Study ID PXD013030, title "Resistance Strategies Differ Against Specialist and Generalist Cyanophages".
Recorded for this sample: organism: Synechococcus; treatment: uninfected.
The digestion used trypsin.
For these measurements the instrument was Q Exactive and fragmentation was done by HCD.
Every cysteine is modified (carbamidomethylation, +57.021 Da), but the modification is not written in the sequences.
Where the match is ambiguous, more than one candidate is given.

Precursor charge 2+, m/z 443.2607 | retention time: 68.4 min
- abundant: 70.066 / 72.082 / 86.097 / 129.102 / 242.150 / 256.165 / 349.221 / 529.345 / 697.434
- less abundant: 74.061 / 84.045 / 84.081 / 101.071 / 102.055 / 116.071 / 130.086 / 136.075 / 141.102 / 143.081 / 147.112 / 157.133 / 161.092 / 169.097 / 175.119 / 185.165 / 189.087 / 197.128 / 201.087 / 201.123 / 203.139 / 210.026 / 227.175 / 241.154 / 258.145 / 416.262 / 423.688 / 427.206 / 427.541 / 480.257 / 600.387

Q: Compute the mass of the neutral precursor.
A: Subtract 1.00728 from the m/z and multiply the result by 2: 884.507 Da.

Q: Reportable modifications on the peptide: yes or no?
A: Negative.

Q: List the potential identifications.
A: STPALIQR, probability 99%

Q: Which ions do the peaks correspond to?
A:
y1 175.119
y3 416.262
y4 529.345
y5 600.387
y6 697.434
y6^2+ 349.221
b2 189.087
a2 161.092
a3 258.145
PA-CO internal 141.102
PA internal 169.097
LI internal 227.175
IQ internal 242.150
P immonium 70.066
T immonium 74.061
Q-NH3 immonium 84.045
L/I immonium 86.097
Q immonium 101.071